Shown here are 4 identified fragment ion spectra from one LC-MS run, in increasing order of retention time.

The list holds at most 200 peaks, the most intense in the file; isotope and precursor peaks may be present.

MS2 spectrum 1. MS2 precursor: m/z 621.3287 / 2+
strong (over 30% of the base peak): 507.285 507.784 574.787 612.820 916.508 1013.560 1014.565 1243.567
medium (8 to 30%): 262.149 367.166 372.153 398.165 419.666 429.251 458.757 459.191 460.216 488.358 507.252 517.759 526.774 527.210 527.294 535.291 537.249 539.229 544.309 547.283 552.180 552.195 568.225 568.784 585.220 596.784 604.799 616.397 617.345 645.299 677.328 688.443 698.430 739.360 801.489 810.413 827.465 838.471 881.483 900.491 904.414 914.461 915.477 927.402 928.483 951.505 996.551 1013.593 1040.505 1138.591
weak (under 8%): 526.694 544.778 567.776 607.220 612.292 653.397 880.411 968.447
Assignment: NNPDNAELVKK
Match confidence: 0.90
Modified residues: none
Species: Brucella abortus
Residues the ladder does not order: N5-A6, E7-K11
Explained peaks: y5 (616.397) | y7 +NA (801.489) | y8 +D (916.508) | y8++ (458.757) | y9 +P (1013.560) | y9++ (507.285) | parent-NH3++ (612.820) | int. PDNA (398.165) | int. PDNAE (527.210) | y9++ isotope (507.784) | y9 isotope (1014.565)

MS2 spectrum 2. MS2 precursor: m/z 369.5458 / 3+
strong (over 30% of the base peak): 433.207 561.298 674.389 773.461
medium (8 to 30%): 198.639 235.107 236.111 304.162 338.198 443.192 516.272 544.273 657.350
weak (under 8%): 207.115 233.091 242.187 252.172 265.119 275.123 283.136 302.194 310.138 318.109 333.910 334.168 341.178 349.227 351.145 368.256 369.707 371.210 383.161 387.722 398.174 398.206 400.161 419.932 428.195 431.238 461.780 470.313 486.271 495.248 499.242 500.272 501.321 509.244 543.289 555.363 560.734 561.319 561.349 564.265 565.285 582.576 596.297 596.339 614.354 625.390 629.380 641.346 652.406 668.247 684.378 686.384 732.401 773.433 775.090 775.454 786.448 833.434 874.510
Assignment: VSFVLKEER
Match confidence: 0.99
Modified residues: none
Species: Brucella abortus
Residues the ladder does not order: V1-F3, E8-R9
Explained peaks: y2 +ER (304.162) | y3 +E (433.207) | y4 +K (561.298) | y5 +L (674.389) | y6 +V (773.461) | y4-H2O (543.289) | y4-NH3 (544.273) | y5-NH3 (657.350) | b7-NH3 (786.448) | int. SF-CO (207.115) | int. SF (235.107) | int. LK (242.187) | int. LKEE (500.272)

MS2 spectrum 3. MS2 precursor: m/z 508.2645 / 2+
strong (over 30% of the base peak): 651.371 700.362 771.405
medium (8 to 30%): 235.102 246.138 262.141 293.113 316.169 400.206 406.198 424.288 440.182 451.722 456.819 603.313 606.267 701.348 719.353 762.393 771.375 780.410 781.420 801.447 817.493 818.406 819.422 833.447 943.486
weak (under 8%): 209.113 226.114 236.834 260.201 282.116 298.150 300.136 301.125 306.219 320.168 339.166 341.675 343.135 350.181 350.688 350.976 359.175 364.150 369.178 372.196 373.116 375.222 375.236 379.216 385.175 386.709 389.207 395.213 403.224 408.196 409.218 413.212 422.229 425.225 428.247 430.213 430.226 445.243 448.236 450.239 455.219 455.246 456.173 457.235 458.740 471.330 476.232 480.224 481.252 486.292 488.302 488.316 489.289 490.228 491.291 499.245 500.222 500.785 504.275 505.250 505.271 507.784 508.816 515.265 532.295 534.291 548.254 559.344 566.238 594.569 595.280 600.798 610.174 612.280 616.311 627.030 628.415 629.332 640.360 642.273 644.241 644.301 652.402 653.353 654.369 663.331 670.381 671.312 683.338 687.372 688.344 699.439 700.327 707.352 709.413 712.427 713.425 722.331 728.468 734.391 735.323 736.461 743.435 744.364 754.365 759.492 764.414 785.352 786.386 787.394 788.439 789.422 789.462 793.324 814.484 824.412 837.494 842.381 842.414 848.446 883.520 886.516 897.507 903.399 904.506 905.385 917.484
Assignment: AYEYLIDK selected as M+1
Match confidence: 0.90
Modified residues: none
Residues the ladder does not order: D7-K8
Explained peaks: y2 +DK (262.141) | y3 +I (375.222) | y4 +L (488.302) | y5 +Y (651.371) | y6 +E (780.410) | y7 +Y (943.486) | b3 +AYE (364.150) | y6-H2O (762.393) | parent-NH3++ (499.245) | y6 isotope (781.420)

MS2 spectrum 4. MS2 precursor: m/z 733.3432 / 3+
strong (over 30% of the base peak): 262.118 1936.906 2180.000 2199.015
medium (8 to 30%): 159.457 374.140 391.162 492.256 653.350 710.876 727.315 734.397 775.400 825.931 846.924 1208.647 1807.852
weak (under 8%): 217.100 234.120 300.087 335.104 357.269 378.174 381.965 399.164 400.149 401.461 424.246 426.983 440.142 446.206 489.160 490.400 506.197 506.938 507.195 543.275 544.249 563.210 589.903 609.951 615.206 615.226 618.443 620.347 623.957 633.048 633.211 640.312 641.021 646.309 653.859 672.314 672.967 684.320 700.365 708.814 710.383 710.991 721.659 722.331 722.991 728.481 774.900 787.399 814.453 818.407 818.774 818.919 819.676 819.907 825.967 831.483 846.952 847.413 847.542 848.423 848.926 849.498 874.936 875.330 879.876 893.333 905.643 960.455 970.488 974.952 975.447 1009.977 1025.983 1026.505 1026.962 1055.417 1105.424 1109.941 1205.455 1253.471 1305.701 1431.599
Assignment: FNEDGSENPDFVLNKPGYR
Match confidence: 0.99
Modified residues: none
Species: Brucella abortus
Residues the ladder does not order: F11-V12, L13-N14, P16-R19
Explained peaks: y4 (492.256) | y5 +K (620.347) | y7++ +LN (424.246) | y10 +DFV (1208.647) | y11 +P (1305.701) | y11++ (653.350) | y12++ +N (710.383) | y13++ +E (774.900) | y14++ +S (818.407) | y15++ +G (846.924) | y16 +D (1807.852) | y17 +E (1936.906) | y17+++ (646.309) | y18++ +N (1025.983) | y18+++ (684.320) | b2 +FN (262.118) | b3 +E (391.162) | b4 +D (506.197) | b5 +G (563.210) | b8 +SEN (893.333) | b10 +PD (1105.424) | y3-NH3 (378.174) | y17-NH3++ (960.455) | b3-NH3 (374.140) | b4-NH3 (489.160) | b6-NH3 (633.211) | b8-H2O (875.330) | a2 (234.120)

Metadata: In terms of species, the sample is from Brucella abortus. The sample: material: cell lysate; extract: Strep-tag affinity pull-down of MpcA (MagStrep XT beads). Digested with trypsin. Mass spectrometer: timsTOF Pro.